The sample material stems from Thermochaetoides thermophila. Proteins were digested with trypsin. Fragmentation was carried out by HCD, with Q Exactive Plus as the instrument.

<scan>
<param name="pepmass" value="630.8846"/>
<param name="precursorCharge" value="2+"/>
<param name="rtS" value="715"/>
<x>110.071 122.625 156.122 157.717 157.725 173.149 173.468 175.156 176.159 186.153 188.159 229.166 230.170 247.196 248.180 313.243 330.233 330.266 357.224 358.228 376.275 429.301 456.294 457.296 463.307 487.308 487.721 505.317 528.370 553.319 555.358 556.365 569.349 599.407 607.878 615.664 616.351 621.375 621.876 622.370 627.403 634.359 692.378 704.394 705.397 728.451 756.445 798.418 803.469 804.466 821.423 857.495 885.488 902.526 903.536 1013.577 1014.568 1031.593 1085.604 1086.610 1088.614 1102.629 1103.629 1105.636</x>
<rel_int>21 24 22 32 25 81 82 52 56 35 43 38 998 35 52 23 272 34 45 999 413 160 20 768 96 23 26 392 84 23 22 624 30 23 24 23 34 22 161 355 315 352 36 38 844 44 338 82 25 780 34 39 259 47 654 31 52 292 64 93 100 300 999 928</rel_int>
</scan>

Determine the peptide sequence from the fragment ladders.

A neutral mass of 1259.755 Da follows from the precursor at m/z 630.8846 with charge 2+.

y series read C-terminus first; origin at water plus a proton (19.018):
y1 376.275: +357.257 = K(+229.16)
y2 505.317: +129.042 = E
y3 634.359: +129.042 = E
y4 705.397: +71.038 = A
y5 804.466: +99.069 = V
y6 903.536: +99.070 = V
What remains between the final y ion and the whole peptide (MH+)? 357.23 = Q with the terminal +229.16

b-ion series, N-terminus onward, starting at 1.007 (a proton):
b1 358.228: +357.221 = Q with the terminal +229.16
b2 457.296: +99.068 = V
b3 556.365: +99.069 = V
b4 627.403: +71.038 = A
b5 756.445: +129.042 = E
b6 885.488: +129.043 = E
From the last b ion to the whole peptide (MH+, less water): 357.26 = K(+229.16)

The peptide matched here is [TMT6plex]-QVVAEEK[TMT6plex]; its mass is calculated as 1259.749 Da.

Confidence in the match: 90%
Assignments: 230.170 = tag ion, 330.233 = a1, 358.228 = b1, 376.275 = y1, 429.301 = a2, 457.296 = b2, 487.308 = y2-H2O, 505.317 = y2, 528.370 = a3, 556.365 = b3, 599.407 = a4, 616.351 = y3-H2O, 621.876 = prec-H2O^2, 622.370 = prec-NH3^2, 627.403 = b4, 634.359 = y3, 705.397 = y4, 728.451 = a5, 756.445 = b5, 804.466 = y5, 857.495 = a6, 885.488 = b6, 903.536 = y6